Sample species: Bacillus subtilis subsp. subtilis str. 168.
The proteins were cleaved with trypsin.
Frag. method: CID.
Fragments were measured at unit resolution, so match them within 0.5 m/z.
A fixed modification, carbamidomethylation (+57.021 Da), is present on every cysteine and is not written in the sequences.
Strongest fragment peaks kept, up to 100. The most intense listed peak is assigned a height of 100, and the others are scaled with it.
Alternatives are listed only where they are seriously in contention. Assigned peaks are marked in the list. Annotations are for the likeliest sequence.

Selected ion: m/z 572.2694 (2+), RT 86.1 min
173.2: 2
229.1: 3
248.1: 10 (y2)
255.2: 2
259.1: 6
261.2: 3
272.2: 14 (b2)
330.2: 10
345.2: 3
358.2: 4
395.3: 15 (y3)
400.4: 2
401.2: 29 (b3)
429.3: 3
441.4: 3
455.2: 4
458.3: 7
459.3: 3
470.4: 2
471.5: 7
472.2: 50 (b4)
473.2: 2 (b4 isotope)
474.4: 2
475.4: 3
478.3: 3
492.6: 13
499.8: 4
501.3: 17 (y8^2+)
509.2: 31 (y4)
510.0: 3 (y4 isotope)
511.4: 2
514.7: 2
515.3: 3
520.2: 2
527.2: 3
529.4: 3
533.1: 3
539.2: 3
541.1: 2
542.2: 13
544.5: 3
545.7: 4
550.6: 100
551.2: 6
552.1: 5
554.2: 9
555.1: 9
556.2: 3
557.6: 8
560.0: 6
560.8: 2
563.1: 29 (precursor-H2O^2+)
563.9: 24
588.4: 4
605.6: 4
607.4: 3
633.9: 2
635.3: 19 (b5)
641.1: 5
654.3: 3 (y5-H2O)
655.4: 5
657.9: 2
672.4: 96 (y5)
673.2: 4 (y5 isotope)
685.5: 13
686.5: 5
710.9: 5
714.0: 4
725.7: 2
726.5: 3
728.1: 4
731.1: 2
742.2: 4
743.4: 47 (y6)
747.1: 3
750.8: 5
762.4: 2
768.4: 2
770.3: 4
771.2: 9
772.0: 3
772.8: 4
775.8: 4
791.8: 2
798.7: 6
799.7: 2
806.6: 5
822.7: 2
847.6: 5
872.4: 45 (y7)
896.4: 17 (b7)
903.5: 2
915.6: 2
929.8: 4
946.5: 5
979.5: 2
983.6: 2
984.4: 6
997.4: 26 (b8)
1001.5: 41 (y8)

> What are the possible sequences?
1. [Carbamyl]-VEEAYNFTK | highly likely